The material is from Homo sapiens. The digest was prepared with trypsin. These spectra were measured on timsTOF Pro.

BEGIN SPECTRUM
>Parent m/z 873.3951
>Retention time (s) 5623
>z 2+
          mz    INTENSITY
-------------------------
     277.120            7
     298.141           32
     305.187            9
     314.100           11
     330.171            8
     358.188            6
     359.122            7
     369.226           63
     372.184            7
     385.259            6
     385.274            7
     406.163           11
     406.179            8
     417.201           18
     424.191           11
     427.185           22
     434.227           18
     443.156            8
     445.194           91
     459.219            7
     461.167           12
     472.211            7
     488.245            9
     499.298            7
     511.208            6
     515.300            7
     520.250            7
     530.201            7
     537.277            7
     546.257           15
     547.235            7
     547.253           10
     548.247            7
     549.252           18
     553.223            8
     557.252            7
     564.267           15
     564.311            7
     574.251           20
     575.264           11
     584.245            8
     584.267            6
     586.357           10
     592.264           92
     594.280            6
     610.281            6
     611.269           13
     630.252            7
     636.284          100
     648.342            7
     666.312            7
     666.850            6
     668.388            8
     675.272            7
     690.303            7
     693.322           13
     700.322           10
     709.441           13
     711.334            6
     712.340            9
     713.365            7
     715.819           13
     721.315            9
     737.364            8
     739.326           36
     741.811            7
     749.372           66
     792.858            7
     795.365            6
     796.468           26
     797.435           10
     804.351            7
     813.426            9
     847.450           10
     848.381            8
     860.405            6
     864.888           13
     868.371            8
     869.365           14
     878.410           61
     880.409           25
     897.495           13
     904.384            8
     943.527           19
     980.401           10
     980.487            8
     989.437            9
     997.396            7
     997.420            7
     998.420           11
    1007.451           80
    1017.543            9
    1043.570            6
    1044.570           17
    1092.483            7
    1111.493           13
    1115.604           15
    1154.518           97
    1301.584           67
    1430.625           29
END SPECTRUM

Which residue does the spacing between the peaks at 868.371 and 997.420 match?
Subtraction gives 129.049, which matches the residue mass of glutamate (E) (129.043).

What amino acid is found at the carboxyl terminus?
Lysine (K).

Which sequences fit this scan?
N[+0.9840]SIEFFEEISDEASK - 99%

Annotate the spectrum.
277.120 [int. EF] | 298.141 [b3-H2O] | 305.187 [y3] | 406.163 [int. FEE] | 417.201 [y4-NH3] | 427.185 [b4-H2O] | 434.227 [y4] | 445.194 [b4] | 549.252 [y5] | 564.267 [a5] | 574.251 [b5-H2O] | 592.264 [b5] | 636.284 [y6] | 711.334 [a6] | 715.819 [y12 2+] | 721.315 [b6-H2O] | 739.326 [b6] | 749.372 [y7] | 860.405 [y8-H2O] | 864.888 [precursor-NH3 2+] | 868.371 [b7] | 878.410 [y8] | 980.401 [b8-NH3] | 989.437 [y9-H2O] | 997.420 [b8] | 1007.451 [y9] | 1092.483 [b9-H2O] | 1154.518 [y10] | 1301.584 [y11] | 1430.625 [y12]

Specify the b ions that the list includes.
b4, b5, b6, b7 and b8.